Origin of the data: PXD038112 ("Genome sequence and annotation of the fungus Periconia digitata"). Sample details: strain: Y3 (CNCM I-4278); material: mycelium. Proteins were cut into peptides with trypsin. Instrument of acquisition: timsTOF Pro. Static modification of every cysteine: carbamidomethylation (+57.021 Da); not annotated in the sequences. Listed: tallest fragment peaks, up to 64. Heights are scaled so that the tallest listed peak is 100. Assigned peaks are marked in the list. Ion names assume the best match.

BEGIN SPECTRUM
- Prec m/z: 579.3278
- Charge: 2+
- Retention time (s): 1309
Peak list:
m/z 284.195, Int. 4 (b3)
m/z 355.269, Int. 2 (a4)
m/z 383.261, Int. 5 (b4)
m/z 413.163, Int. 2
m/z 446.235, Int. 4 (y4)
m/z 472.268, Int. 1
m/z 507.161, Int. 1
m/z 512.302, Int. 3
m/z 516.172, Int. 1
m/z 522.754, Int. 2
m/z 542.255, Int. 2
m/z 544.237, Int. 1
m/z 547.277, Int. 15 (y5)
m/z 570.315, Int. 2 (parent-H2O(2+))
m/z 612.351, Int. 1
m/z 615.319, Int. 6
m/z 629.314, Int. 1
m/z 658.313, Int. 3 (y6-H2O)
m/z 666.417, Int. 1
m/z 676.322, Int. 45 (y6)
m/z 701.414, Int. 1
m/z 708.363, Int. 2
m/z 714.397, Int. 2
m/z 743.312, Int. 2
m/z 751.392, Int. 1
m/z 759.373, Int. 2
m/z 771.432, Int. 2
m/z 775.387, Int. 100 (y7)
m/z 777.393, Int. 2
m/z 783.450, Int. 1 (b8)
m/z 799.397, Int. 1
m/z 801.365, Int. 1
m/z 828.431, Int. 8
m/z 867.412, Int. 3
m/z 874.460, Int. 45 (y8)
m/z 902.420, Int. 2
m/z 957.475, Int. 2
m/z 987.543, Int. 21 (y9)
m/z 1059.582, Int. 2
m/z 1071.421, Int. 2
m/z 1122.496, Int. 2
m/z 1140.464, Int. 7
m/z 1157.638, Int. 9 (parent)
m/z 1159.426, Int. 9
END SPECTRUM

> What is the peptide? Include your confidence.
1. VALVVETAEAR (near certain)

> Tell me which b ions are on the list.
b3, b4 and b8.

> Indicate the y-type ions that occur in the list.
y4, y5, y6, y7, y8 and y9.